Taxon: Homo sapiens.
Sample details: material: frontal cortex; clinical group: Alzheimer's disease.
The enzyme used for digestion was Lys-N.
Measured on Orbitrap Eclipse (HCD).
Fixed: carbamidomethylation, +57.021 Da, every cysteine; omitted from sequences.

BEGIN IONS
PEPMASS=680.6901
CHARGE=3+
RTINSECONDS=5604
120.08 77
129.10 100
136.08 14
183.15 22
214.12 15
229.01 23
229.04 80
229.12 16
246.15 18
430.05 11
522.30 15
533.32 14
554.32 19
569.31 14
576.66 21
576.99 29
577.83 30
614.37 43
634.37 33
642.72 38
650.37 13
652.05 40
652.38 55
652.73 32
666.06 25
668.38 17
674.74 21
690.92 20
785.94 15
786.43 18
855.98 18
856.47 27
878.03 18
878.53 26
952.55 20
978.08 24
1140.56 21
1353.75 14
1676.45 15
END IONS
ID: KQSPINIDEDLTQVNVNL, 60%
Observed mass: 2039.048 Da
Fragment matches:
120.08 b2-H2O²⁺
229.12 y2-NH3
246.15 y2
554.32 b5
650.37 b6-H2O
668.38 b6
1140.56 b10